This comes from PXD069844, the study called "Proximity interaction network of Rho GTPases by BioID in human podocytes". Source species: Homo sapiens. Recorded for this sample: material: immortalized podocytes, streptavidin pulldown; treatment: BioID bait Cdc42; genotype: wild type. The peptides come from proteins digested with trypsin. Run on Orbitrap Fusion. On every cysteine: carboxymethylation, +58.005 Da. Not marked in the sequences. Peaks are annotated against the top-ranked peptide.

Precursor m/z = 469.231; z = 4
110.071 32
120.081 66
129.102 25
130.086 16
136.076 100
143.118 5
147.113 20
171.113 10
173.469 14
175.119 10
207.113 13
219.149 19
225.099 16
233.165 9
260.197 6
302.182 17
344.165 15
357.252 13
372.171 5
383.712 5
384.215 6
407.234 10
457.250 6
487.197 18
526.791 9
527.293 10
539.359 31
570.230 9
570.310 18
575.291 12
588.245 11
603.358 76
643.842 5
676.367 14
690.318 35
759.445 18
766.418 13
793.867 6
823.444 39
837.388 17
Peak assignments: 110.071 [immonium H], 120.081 [immonium F], 129.102 [y1-H2O], 130.086 [y1-NH3], 147.113 [y1], 225.099 [b2], 260.197 [y2], 344.165 [a3], 372.171 [b3], 487.197 [b4], 526.791 [y8++], 527.293 [y8++ M+1], 570.230 [b5-H2O], 570.310 [y9++], 588.245 [b5], 643.842 [y10++]
Sequences that fit:
1. HSFDTFSHQRPCLLK: very strong, 99%
Formula: C83H124N24O24S
Monoisotopic mass: 1872.8941 Da
Intensity explained: 36%